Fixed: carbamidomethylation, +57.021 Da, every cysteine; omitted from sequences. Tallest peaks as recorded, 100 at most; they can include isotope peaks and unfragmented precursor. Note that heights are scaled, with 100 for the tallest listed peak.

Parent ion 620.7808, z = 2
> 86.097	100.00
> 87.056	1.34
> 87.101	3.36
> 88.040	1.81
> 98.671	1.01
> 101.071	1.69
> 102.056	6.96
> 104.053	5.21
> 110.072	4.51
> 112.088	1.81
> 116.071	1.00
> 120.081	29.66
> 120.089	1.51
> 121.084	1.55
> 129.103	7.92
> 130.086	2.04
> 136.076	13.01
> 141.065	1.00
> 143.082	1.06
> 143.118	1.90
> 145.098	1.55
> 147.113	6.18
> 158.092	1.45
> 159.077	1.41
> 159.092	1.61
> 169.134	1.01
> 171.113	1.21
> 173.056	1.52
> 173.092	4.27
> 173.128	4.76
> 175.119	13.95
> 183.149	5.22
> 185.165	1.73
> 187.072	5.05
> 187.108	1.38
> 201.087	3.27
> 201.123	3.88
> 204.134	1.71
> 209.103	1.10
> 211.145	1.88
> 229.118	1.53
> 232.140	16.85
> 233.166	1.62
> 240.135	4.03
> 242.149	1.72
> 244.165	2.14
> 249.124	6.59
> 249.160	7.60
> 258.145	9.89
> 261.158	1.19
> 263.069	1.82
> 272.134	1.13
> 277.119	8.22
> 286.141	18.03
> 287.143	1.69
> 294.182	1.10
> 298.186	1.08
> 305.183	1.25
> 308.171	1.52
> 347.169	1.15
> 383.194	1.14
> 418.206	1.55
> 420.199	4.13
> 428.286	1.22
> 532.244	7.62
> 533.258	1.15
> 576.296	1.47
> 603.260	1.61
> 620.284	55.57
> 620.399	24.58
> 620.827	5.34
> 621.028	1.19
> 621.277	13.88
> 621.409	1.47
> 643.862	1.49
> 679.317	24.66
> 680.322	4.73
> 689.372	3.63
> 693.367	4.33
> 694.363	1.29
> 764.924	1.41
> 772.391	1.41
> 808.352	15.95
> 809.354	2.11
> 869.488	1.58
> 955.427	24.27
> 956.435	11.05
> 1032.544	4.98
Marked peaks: Imm-L/I at 86.097, Imm-F at 120.081, y6 at 679.317, y8 at 955.427, b3 at 286.141, y2 at 232.140, y7 at 808.352, y1 at 175.119, y8 M+1 at 956.435, a3 at 258.145, internal FE at 277.119, y5 at 532.244, Imm-E at 102.056, internal FE-CO at 249.124, internal AD at 187.072, y6 M+1 at 680.322, Imm-L/I M+1 at 87.101, y7 M+1 at 809.354, internal GI-CO at 143.118, Imm-R-NH3 at 112.088, a1 at 88.040, b3 M+1 at 287.143, internal IF-CO at 233.166, y4 at 418.206, Imm-F M+1 at 121.084, b2 at 173.056, y1-NH3 at 158.092, internal AD-CO at 159.077, Imm-N at 87.056, internal GI at 171.113, internal IF at 261.158, y3 at 347.169
Sequence: DGIFEFNADGR - 0.99
PTMs: none | Calculated monoisotopic mass: 1239.5520 Da | Explained intensity: 58% | Protein match: Uncharacterized protein (Pden_3391, A1B7H0)

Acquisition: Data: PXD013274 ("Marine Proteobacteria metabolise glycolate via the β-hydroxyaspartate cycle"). The sample material stems from Paracoccus denitrificans PD1222. Experimental condition: strain: PD1222; material: cells; time: mid-exponential phase; extract: SDS lysate, tryptic peptides (SP3). The digesting enzyme was trypsin. Spectra from Q Exactive.